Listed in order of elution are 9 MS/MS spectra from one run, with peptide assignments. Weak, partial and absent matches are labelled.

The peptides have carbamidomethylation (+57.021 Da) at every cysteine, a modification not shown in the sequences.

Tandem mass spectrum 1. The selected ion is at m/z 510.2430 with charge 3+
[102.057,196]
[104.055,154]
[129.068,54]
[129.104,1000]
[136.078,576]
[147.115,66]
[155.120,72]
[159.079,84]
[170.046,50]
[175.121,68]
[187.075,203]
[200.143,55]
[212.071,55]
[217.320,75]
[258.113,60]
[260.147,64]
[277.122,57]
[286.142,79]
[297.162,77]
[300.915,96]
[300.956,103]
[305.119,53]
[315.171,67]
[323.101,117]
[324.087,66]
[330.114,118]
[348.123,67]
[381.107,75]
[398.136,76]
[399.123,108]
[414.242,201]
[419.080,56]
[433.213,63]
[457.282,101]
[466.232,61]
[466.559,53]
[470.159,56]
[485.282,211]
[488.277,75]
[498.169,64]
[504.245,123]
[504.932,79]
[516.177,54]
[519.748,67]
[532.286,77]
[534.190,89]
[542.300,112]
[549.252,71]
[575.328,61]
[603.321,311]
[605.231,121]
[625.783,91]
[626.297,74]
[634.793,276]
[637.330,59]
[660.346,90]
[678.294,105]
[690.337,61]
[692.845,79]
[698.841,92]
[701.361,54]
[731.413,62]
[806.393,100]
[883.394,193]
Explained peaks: 175.121 is y1; 549.252 is y4; 678.294 is y5; 806.393 is y6; 519.748 is y8++; 634.793 is y10++; 698.841 is y11++; 466.232 is y11+++; 260.147 is b2; 625.783 is y10-H2O++; 102.057 is imm E; 104.055 is imm M
Candidates:
* MKTETMKEENMR at M+1	0.90
Share of listed intensity explained: 18%
Bonds covered: 7 of 11

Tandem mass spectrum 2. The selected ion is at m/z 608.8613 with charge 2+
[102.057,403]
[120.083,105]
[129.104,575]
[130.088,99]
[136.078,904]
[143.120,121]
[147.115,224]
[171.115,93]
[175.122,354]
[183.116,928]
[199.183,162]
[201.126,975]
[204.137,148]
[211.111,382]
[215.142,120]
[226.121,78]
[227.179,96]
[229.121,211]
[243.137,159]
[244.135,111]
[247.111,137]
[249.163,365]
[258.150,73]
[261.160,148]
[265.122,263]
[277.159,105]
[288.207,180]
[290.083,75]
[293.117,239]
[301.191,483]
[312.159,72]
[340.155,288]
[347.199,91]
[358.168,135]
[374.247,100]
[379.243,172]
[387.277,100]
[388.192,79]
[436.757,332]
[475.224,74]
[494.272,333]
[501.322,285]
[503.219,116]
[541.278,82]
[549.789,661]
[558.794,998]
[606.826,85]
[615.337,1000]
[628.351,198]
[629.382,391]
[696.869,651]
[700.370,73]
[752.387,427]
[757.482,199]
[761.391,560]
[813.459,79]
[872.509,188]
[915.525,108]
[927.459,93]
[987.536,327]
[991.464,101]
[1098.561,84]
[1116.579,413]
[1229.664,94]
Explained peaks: no assignments
Candidates: unidentified

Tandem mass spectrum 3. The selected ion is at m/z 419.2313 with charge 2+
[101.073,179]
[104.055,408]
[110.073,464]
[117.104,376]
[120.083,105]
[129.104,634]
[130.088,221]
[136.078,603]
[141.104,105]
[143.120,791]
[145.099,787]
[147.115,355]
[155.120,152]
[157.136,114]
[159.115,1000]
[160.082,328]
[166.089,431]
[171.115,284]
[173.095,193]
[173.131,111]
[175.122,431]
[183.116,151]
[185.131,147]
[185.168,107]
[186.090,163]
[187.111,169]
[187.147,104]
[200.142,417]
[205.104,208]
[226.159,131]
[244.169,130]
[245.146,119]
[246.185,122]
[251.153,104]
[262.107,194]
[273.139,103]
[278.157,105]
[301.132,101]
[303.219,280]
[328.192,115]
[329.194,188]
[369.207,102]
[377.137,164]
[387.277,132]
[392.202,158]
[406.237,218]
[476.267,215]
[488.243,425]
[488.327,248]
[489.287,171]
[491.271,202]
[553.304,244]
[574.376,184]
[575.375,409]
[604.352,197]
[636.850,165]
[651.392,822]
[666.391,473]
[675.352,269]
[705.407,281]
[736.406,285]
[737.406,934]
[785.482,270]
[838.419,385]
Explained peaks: 147.115 is y1; 278.157 is y2; 392.202 is y3; 491.271 is y4; 604.352 is y5; 705.407 is y6; 129.104 is y1-H2O; 130.088 is y1-NH3; 205.104 is a2; 104.055 is imm M
Candidates:
* MTIVNMK at M+1	0.90
Share of listed intensity explained: 15%
Bonds covered: 6 of 6

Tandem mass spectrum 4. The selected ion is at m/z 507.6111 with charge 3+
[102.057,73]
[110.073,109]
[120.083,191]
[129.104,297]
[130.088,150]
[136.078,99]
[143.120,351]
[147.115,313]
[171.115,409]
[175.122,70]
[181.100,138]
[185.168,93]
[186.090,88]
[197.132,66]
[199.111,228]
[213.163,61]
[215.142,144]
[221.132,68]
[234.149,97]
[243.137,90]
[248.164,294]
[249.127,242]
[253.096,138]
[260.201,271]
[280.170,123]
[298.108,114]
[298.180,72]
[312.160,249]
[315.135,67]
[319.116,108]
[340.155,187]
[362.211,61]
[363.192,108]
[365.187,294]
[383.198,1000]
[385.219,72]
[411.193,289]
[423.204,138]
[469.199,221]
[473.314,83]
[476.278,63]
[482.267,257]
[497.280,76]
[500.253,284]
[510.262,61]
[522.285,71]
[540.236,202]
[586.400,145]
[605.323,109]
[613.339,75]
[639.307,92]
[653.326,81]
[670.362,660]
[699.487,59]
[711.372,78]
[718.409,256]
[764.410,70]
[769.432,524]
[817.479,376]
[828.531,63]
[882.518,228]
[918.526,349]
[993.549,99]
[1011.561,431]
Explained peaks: 147.115 is y1; 248.164 is y2; 363.192 is y3; 500.253 is y4; 613.339 is y5; 670.362 is y6; 769.432 is y7; 385.219 is y7++; 882.518 is y8; 1011.561 is y9; 711.372 is y13++; 171.115 is b2; 510.262 is b5; 639.307 is b6; 129.104 is y1-H2O; 130.088 is y1-NH3; 993.549 is y9-H2O; 497.280 is y9-H2O++; 143.120 is a2; 482.267 is a5; 298.108 is AD[Dehydrated]E internal; 340.155 is D[Dehydrated]EI internal; 411.193 is AD[Dehydrated]EI internal; 423.204 is GIHD internal; 469.199 is D[Dehydrated]EIE internal; 102.057 is imm E; 110.073 is imm H
Candidates:
* VAD[Dehydrated]EIEIVGIHDTK	0.55
* VADE[Dehydrated]IEIVGIHDTK	0.25
* VADEIE[Dehydrated]IVGIHDTK	0.05
Too few site-determining ions to place the modification firmly.

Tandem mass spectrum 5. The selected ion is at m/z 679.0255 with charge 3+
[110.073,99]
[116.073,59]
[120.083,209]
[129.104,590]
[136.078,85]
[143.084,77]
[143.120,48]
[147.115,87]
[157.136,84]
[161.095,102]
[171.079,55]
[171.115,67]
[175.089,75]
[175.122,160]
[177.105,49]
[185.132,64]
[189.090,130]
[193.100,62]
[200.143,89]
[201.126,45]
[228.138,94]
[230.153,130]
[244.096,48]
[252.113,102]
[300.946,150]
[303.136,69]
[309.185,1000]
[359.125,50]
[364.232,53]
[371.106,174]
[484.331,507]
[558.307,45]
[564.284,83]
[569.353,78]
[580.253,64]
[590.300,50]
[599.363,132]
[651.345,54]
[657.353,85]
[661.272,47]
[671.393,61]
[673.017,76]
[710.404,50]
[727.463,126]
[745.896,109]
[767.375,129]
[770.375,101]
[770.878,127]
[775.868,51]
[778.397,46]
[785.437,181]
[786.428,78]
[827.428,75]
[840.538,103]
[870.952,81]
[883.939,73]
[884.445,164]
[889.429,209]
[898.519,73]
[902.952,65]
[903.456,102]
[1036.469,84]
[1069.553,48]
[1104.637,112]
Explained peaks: 175.122 is y1; 889.429 is y7; 1036.469 is y8; 903.456 is y16++; 558.307 is b6; 671.393 is b7; 785.437 is b8; 898.519 is b9; 136.078 is imm Y
Candidates:
* RASAATINIVM[Oxidation]PYYGYAR at M+2	0.90
Share of listed intensity explained: 13%
Bonds covered: 8 of 17

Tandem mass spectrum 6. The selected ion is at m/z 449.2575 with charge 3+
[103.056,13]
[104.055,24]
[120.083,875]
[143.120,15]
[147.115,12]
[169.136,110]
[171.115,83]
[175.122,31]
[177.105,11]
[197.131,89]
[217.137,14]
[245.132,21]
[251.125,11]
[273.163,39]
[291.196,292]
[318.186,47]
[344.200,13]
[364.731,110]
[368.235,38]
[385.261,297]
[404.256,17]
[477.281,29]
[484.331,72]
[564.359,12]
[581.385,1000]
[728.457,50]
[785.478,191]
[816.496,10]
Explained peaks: 147.115 is y1; 404.256 is y4; 816.496 is y8; 477.281 is y9++; 251.125 is a2; 104.055 is imm M; 120.083 is imm F
Candidates:
* MFLHADLISGLK at M+1	0.60
* something unlisted	0.40

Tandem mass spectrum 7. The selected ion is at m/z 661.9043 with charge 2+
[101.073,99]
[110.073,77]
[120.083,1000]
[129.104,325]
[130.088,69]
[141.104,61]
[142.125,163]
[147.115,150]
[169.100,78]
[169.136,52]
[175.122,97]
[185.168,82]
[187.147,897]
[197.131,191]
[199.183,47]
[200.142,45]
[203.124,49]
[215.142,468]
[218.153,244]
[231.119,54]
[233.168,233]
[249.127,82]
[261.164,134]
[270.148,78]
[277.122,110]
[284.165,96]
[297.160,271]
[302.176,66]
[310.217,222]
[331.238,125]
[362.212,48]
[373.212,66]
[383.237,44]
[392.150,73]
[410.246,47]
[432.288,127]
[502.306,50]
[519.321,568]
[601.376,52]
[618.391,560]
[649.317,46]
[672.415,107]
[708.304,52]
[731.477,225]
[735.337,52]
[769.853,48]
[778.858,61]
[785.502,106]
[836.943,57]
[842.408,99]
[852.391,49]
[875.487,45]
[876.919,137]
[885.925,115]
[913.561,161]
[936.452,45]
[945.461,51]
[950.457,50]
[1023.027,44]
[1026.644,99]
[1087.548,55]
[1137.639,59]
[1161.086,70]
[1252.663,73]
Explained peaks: 175.122 is y1; 502.306 is y4; 601.376 is y5; 672.415 is y6; 785.502 is y7; 913.561 is y8; 1026.644 is y9; 169.100 is b2; 297.160 is b3; 410.246 is b4; 141.104 is a2; 101.073 is imm Q
Candidates:
* PAQIQLAVLVDR	0.90
Share of listed intensity explained: 13%
Bonds covered: 8 of 11

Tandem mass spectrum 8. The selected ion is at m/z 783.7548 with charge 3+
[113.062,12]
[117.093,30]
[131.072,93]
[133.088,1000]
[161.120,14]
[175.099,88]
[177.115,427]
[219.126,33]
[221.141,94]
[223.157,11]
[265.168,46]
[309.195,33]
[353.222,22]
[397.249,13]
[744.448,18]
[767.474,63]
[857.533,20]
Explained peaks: no assignments
Candidates: not identified

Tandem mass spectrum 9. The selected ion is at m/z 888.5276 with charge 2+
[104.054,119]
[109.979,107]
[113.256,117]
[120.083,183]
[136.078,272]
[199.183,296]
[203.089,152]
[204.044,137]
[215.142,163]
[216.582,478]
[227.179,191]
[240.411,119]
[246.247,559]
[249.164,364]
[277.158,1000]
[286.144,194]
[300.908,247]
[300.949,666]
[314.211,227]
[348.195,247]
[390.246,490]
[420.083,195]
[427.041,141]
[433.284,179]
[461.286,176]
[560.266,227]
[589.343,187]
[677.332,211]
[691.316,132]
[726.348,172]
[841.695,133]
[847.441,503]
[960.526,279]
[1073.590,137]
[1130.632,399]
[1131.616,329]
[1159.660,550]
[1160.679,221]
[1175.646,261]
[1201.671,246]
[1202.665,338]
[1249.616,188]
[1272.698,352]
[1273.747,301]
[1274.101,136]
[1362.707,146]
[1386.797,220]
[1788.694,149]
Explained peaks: 677.332 is y5; 847.441 is y7; 960.526 is y8; 1130.632 is y10; 1201.671 is y11; 1272.698 is y12; 277.158 is b2; 390.246 is b3; 249.164 is a2; 286.144 is GID internal; 136.078 is imm Y; 1202.665 is y11 iso1
Candidates:
* YLILAAGLIGIDQWTK at M+1	0.99
Share of listed intensity explained: 36%
Bonds covered: 8 of 15

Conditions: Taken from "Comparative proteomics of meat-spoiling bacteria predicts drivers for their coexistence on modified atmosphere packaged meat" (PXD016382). Sample details: material: bacterial cells; medium: meat simulation medium; time: exponential growth phase. The digestion used trypsin. The fragmentation method was HCD, and the measurements were made on Q Exactive HF-X.